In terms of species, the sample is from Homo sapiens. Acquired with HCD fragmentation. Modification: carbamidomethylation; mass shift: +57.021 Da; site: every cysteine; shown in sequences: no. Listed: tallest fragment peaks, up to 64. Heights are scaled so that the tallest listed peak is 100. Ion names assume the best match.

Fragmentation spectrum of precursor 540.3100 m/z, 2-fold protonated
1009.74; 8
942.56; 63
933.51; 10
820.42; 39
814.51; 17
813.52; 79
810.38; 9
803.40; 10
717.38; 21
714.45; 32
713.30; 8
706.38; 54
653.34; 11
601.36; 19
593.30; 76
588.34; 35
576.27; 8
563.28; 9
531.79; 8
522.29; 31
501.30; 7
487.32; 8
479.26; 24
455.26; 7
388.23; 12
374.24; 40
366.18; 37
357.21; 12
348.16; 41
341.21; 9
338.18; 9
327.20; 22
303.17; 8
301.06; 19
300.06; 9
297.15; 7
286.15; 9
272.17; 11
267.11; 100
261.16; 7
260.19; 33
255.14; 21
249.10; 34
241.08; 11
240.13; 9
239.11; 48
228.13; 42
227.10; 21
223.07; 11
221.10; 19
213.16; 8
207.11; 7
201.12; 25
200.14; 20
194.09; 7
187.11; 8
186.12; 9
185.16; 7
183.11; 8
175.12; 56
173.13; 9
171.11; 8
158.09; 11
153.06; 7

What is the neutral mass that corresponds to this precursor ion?
1078.605 Da, which is the difference m/z − 1.00728 multiplied by 2.

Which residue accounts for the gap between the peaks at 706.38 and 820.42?
Spacing 114.04 -> asparagine (N), residue mass 114.04.

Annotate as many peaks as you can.
mz,ion
260.19,y2 +LK
374.24,y3 +N
487.32,y4 +I
601.36,y5 +N
714.45,y6 +I
813.52,y7 +V
942.56,y8 +E
267.11,b2 +HE
366.18,b3 +V
479.26,b4 +I
240.13,b4^2+
593.30,b5 +N
297.15,b5^2+
706.38,b6 +I
820.42,b7 +N
933.51,b8 +L
357.21,y3-NH3
249.10,b2-H2O
348.16,b3-H2O
576.27,b5-NH3
803.40,b7-NH3
239.11,a2
338.18,a3
531.79,p-NH3^2+
185.16,int(VI-CO)
200.14,int(IN-CO)
213.16,int(VI)
228.13,int(IN)
327.20,int(VIN)
341.21,int(INI)
455.26,int(ININ)

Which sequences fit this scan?
* HEVININLK	0.90